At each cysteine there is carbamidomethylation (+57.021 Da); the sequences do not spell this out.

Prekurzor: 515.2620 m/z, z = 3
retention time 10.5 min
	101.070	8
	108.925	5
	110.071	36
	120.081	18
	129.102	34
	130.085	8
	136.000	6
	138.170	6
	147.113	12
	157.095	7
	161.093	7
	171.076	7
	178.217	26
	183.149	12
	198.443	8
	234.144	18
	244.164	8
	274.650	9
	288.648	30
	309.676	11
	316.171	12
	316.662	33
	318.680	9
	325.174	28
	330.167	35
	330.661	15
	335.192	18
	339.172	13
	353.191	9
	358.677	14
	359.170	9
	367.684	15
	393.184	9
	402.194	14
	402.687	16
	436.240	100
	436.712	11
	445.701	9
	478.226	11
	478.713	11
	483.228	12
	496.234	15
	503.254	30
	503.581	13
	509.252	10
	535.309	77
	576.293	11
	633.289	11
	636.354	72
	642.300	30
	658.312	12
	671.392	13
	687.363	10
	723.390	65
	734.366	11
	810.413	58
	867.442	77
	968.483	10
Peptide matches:
1) PLHNNTGSSTVTTSK | near certain, 99%
Modified residues: none; Molecular formula: C63H106N20O25; Calculated mass: 1542.7638 Da; Error: +0.2 ppm; Share of listed intensity explained: 71%; Bonds covered: 10 of 14; Cleavage: one end was not made by the enzyme
Marked peaks:
	101.070	8 ?
	108.925	5 ?
	110.071	36 immonium H
	120.081	18 ?
	129.102	34 y_1-H2O
	130.085	8 y_1-NH3
	136.000	6 ?
	138.170	6 ?
	147.113	12 y_1
	157.095	7 ?
	161.093	7 ?
	171.076	7 ?
	178.217	26 ?
	183.149	12 a_2
	198.443	8 ?
	234.144	18 y_2
	244.164	8 ?
	274.650	9 ?
	288.648	30 b_5(2+)
	309.676	11 y_6-H2O(2+)
	316.171	12 ?
	316.662	33 ?
	318.680	9 y_6(2+)
	325.174	28 ?
	330.167	35 b_6-H2O(2+)
	330.661	15 b_6-NH3(2+)
	335.192	18 y_3
	339.172	13 b_6(2+)
	353.191	9 y_7-H2O(2+)
	358.677	14 b_7-H2O(2+)
	359.170	9 b_7-NH3(2+)
	367.684	15 b_7(2+)
	393.184	9 ?
	402.194	14 b_8-H2O(2+)
	402.687	16 b_8-NH3(2+)
	436.240	100 y_4
	436.712	11 ?
	445.701	9 b_9-H2O(2+)
	478.226	11 ?
	478.713	11 ?
	483.228	12 ?
	496.234	15 b_10-H2O(2+)
	503.254	30 ?
	503.581	13 ?
	509.252	10 p-H2O(3+)
	535.309	77 y_5
	576.293	11 b_5
	633.289	11 ?
	636.354	72 y_6
	642.300	30 ?
	658.312	12 y_13-H2O(2+)
	671.392	13 ?
	687.363	10 ?
	723.390	65 y_7
	734.366	11 b_7
	810.413	58 y_8
	867.442	77 y_9
	968.483	10 y_10

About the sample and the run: The sample: run type: standard; material: synthetic tryptic peptide pool. MS2 spectra: HCD, acquired on Orbitrap Fusion ETD. Material: synthetic peptides.